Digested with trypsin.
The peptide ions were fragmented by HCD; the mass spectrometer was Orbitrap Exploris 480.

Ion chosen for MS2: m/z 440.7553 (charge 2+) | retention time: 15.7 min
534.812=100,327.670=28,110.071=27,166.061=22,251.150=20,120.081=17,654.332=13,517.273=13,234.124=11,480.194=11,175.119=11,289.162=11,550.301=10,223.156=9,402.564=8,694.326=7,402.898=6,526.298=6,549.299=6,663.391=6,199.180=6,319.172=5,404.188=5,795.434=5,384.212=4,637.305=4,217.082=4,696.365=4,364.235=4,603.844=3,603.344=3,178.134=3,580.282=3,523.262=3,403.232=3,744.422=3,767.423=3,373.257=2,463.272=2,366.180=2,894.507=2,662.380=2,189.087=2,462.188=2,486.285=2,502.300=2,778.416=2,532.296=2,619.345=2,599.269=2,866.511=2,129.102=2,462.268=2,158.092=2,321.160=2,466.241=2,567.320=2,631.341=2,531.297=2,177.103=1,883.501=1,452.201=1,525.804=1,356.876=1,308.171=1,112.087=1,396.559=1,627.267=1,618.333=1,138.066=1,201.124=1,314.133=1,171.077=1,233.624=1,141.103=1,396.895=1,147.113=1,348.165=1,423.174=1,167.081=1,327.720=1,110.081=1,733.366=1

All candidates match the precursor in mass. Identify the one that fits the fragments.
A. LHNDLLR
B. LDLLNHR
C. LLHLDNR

C, LLHLDNR. b and y ions matched: 4 for A, 3 for B and 9 for C.

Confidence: 0.99
Ion assignments: {"y1": 175.12, "y2": 289.16, "y3": 404.19, "y4": 517.27, "y5": 654.33, "y5²⁺": 327.67, "y6": 767.42, "y6²⁺": 384.21, "b3": 364.24, "y1-NH3": 158.09, "y5-NH3": 637.31, "a2": 199.18, "HLD internal": 366.18, "immonium H": 110.07, "immonium R-NH3": 112.09}